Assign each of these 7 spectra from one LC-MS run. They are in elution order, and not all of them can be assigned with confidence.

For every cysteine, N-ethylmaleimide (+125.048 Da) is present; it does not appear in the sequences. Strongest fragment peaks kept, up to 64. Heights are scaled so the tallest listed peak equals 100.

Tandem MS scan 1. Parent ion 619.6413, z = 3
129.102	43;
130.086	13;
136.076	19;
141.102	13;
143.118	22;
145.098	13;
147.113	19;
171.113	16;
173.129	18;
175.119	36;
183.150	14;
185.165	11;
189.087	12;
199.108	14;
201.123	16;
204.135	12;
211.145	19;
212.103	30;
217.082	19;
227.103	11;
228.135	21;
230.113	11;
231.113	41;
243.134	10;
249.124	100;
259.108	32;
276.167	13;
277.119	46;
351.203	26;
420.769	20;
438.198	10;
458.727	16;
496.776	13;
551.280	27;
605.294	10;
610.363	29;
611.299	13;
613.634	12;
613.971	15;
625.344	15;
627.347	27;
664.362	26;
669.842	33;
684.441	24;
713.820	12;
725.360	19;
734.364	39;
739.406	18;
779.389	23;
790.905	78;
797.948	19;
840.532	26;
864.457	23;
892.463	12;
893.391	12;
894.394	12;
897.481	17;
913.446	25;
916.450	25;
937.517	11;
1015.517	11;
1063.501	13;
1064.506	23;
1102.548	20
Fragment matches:
175.119 → y1
276.167 → y2
551.280 → y5
664.362 → y6
779.389 → y7
916.450 → y8
458.727 → y8²⁺
1015.517 → y9
1102.548 → y10
669.842 → y12²⁺
734.364 → y13²⁺
790.905 → y14²⁺
277.119 → b2
611.299 → y11-H2O²⁺
725.360 → y13-H2O²⁺
259.108 → b2-H2O
249.124 → a2
613.634 → prec-H2O³⁺
613.971 → prec-NH3³⁺
173.129 → int. IS-CO
189.087 → int. ST
201.123 → int. IS
243.134 → int. LE
Leading candidate: [Acetyl]-SFLEVHSVHDISSTTR
Confidence: good
Precursor mass error: -2.4 ppm
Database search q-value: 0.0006

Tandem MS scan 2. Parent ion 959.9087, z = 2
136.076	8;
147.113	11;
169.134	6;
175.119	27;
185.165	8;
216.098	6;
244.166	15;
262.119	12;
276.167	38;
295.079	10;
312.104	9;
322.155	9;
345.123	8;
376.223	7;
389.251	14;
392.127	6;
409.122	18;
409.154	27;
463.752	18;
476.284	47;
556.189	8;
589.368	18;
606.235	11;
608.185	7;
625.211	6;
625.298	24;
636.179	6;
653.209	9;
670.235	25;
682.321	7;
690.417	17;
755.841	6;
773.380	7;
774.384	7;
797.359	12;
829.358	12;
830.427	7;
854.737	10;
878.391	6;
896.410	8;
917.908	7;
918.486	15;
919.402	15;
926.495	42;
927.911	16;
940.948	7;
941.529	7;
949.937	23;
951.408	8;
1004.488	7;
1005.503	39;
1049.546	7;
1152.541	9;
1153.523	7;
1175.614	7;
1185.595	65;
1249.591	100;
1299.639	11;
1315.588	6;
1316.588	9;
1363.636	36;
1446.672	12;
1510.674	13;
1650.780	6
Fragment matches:
175.119 → y1
276.167 → y2
389.251 → y3
476.284 → y4
589.368 → y5
690.417 → y6
1005.503 → y8
1152.541 → y9
1249.591 → y10
625.298 → y10²⁺
1363.636 → y11
682.321 → y11²⁺
829.358 → y13²⁺
262.119 → b2
556.189 → b4
670.235 → b5
1185.595 → y10-CH4SO
1299.639 → y11-CH4SO
797.359 → y13-CH4SO²⁺
653.209 → b5-NH3
927.911 → prec-CH4SO²⁺
951.408 → prec-NH3²⁺
295.079 → int. MM[Dioxidation]
409.122 → int. NMM[Dioxidation]
Leading candidate: FNMM[Dioxidation]NPM[Oxidation]SCTLSITR
Confidence: fair
Close rivals: FNM[Dioxidation]MNPM[Oxidation]SCTLSITR [speculative]
The fragments leave the site open.

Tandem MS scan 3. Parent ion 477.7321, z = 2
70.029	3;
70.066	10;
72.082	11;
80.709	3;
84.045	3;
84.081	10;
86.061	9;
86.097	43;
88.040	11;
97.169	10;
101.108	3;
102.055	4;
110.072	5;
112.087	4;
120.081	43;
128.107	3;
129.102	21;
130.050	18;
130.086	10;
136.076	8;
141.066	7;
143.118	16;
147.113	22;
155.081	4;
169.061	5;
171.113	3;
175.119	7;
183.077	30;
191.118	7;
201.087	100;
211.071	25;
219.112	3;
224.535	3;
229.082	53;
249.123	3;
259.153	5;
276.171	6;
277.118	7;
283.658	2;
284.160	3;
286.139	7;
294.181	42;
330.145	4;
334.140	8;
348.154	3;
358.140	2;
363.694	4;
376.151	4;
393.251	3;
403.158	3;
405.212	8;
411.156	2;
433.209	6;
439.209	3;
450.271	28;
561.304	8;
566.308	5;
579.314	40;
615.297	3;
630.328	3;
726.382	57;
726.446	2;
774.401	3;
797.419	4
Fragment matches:
147.113 → y1
294.181 → y2
393.251 → y3
450.271 → y4
579.314 → y5
726.382 → y6
363.694 → y6²⁺
797.419 → y7
229.082 → b2
376.151 → b3
129.102 → y1-H2O
130.086 → y1-NH3
276.171 → y2-H2O
561.304 → y5-H2O
211.071 → b2-H2O
358.140 → b3-H2O
130.050 → a1
201.087 → a2
348.154 → a3
191.118 → int. AF-CO
219.112 → int. AF
249.123 → int. FE-CO
277.118 → int. FE
286.139 → int. EGV
334.140 → int. FEG
433.209 → int. FEGV
72.082 → immonium V
84.045 → immonium E-H2O
84.081 → immonium K-NH3
88.040 → immonium D
101.108 → immonium K
102.055 → immonium E
120.081 → immonium F
Leading candidate: [Acetyl]-DAFEGVFK
Confidence: fair

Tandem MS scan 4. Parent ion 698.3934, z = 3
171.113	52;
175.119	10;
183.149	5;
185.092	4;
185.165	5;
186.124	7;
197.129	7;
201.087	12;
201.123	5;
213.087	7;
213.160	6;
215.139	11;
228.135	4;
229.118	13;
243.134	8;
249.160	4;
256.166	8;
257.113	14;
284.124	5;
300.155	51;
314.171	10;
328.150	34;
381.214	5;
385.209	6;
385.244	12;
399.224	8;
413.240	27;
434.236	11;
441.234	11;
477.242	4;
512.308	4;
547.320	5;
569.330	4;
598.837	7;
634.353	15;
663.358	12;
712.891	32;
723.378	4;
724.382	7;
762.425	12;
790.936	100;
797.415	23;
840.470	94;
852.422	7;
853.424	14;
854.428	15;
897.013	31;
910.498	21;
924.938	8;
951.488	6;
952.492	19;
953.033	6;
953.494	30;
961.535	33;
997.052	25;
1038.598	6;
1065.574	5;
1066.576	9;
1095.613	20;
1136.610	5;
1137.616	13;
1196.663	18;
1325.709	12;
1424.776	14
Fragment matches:
175.119 → y1
434.236 → y4
547.320 → y5
634.353 → y6
797.415 → y7
910.498 → y8
1038.598 → y9
1095.613 → y10
1196.663 → y11
598.837 → y11²⁺
1325.709 → y12
663.358 → y12²⁺
1424.776 → y13
712.891 → y13²⁺
762.425 → y14²⁺
790.936 → y15²⁺
840.470 → y16²⁺
897.013 → y17²⁺
961.535 → y18²⁺
997.052 → y19²⁺
171.113 → b2
300.155 → b3
413.240 → b4
512.308 → b5
569.330 → b6
385.244 → a4
185.165 → int. IV-CO
186.124 → int. GK
201.087 → int. AE
201.123 → int. SL
213.160 → int. IV
215.139 → int. EI-CO
229.118 → int. VE
243.134 → int. EI
256.166 → int. VGV
314.171 → int. AEI
385.209 → int. GVVE
399.224 → int. EIVG
Leading candidate: VAEIVGVVETGKIYSLGTTR with an M+1 precursor
Confidence: firm
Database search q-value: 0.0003

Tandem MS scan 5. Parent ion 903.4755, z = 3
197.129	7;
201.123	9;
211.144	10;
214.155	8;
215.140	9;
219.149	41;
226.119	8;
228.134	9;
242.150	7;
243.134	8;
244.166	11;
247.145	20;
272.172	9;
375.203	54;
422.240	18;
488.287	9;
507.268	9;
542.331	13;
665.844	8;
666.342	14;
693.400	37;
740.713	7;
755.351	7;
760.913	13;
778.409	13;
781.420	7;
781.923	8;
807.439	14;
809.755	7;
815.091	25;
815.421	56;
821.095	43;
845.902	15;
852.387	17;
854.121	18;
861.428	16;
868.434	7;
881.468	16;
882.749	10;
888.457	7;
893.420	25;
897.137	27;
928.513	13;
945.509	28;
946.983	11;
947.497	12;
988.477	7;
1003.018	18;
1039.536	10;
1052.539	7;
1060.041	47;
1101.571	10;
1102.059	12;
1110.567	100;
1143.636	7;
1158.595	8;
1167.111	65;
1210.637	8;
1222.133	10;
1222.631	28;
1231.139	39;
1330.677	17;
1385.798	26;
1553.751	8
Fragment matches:
507.268 → y4
852.387 → y7
781.420 → y13²⁺
881.468 → y15²⁺
945.509 → y16²⁺
1003.018 → y17²⁺
1060.041 → y18²⁺
1110.567 → y19²⁺
1167.111 → y20²⁺
778.409 → y20³⁺
1231.139 → y21²⁺
821.095 → y21³⁺
854.121 → y22³⁺
247.145 → b2
375.203 → b3
488.287 → b4
928.513 → b16²⁺
666.342 → y11-H2O²⁺
1101.571 → y19-H2O²⁺
1102.059 → y19-NH3²⁺
1158.595 → y20-NH3²⁺
1222.133 → y21-H2O²⁺
1222.631 → y21-NH3²⁺
219.149 → a2
897.137 → prec-H2O³⁺
197.129 → int. LT-H2O
214.155 → int. QL-CO
215.140 → int. LT
228.134 → int. VQ
242.150 → int. QL
243.134 → int. EL
781.923 → y13²⁺ M+1
Leading candidate: FVQLTNDKAELVIRLDSEEFANR with an M+1 precursor
Confidence: good
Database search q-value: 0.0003

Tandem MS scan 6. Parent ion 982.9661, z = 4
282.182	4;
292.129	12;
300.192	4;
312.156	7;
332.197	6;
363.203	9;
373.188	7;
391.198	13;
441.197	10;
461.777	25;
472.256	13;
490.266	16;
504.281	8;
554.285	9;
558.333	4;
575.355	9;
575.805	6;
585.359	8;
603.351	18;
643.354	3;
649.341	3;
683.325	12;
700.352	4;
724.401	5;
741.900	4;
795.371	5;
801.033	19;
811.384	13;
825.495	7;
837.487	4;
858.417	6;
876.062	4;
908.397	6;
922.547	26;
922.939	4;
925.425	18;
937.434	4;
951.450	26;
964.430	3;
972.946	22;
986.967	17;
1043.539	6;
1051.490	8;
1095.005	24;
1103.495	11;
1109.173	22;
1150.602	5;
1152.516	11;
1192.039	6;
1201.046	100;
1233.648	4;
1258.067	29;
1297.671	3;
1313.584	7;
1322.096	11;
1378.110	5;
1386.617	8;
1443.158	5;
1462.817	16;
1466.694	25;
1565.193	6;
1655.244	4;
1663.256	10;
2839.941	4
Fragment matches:
391.198 → y9³⁺
700.352 → y11²⁺
858.417 → y14²⁺
922.939 → y15²⁺
951.450 → y16²⁺
986.967 → y17²⁺
1051.490 → y18²⁺
1095.005 → y19²⁺
1152.516 → y20²⁺
1201.046 → y21²⁺
801.033 → y21³⁺
1258.067 → y22²⁺
1322.096 → y23²⁺
1386.617 → y24²⁺
1443.158 → y25²⁺
1565.193 → y27²⁺
1663.256 → y29²⁺
1109.173 → y29³⁺
300.192 → b3
504.281 → b5
603.351 → b6
1043.539 → b10
1192.039 → y21-H2O²⁺
1313.584 → y23-NH3²⁺
1378.110 → y24-NH3²⁺
282.182 → b3-H2O
575.355 → a6
292.129 → int. SFG
312.156 → int. PVD
441.197 → int. PVDE
554.285 → int. PVDEL
683.325 → int. PVDELE
Leading candidate: VISFGVPVDELEQNPDSEAGEQTSVEFCGGTHLRR with an M+1 precursor
Confidence: firm
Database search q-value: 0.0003

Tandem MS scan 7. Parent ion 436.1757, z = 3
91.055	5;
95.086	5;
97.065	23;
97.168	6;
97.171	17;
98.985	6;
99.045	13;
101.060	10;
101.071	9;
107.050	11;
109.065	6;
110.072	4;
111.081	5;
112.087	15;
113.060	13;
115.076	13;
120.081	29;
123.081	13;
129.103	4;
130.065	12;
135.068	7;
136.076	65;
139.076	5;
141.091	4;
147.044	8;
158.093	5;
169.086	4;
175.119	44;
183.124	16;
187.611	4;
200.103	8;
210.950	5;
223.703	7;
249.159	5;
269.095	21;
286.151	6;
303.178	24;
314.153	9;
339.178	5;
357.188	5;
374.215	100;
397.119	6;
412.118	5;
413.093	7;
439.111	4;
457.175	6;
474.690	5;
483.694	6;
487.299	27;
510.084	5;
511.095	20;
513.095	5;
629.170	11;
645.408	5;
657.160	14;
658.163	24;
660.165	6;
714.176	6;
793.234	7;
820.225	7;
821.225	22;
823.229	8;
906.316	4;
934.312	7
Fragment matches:
175.119 → y1
303.178 → y2
374.215 → y3
187.611 → y3²⁺
487.299 → y4
510.084 → b3
657.160 → b4
820.225 → b5
158.093 → y1-NH3
286.151 → y2-NH3
357.188 → y3-NH3
314.153 → a2
200.103 → int. AQ
101.071 → immonium Q
112.087 → immonium R-NH3
120.081 → immonium F
136.076 → immonium Y
Leading candidate: CIDFYIAQR + an iron(III) ion in place of three protons (+52.911 Da) (site open)
Confidence: good

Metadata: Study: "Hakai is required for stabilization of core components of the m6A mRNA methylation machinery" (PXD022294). Species: Drosophila melanogaster. The sample: strain: S2R+; material: cells; genotype: control knockdown (lacZ dsRNA). Protease: trypsin. Fragmentation: HCD; instrument: Q Exactive Plus.